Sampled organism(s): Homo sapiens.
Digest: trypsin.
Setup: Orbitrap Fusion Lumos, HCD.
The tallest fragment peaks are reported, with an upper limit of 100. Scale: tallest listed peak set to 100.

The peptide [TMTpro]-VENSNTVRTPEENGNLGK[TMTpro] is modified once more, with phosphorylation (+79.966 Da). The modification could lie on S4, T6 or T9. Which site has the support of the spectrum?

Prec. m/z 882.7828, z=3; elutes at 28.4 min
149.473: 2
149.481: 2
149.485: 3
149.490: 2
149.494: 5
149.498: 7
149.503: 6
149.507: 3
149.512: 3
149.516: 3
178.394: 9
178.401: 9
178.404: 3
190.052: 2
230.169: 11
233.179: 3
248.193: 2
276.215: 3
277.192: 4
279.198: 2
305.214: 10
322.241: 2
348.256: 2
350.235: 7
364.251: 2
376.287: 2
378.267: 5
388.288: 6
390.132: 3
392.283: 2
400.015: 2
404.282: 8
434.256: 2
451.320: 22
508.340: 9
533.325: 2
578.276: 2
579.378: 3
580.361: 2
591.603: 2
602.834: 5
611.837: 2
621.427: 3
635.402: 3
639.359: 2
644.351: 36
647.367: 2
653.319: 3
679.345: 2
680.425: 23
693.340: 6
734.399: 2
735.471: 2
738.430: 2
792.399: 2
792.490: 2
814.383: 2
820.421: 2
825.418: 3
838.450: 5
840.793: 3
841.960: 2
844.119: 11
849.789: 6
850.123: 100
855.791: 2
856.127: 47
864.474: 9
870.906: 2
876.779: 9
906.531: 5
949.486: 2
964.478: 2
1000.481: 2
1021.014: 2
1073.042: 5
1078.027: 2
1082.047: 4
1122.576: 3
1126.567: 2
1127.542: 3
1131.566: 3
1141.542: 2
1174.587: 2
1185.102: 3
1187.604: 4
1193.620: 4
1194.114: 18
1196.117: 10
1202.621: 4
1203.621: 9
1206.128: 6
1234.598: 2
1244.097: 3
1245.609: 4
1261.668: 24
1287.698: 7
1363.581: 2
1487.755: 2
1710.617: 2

With the modification at T9, the peptide reads [TMTpro]-VENSNTVRT[Phospho]PEENGNLGK[TMTpro]. Agreement with b_8++ at 602.834 and b_6 at 949.486 is found for T9 but not for T6. b_8++ at 602.834, b_4 at 734.399 and b_6 at 949.486: consistent with T9, not with S4.

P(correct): 0.99
Ion assignments: precursor-H3PO4+++ at 850.123, b_9-H3PO4++ at 644.351, y_9 at 1261.668, y_1 at 451.320, cleaved tag at 305.214, precursor-H2O+++ at 876.779, y_2 at 508.340, b_1 at 404.282, b_9-H3PO4 at 1287.698, b_9++ at 693.340, b_8++ at 602.834, y_6 at 906.531, y_17-H3PO4++ at 1073.042, y_3 at 621.427, b_6 at 949.486, a_1 at 376.287, b_16-H3PO4++ at 1021.014, y_4 at 735.471, b_3 at 647.367, b_2 at 533.325, y_15++ at 1000.481, b_15-H3PO4++ at 964.478, b_4 at 734.399, y_5 at 792.490, b_12++ at 870.906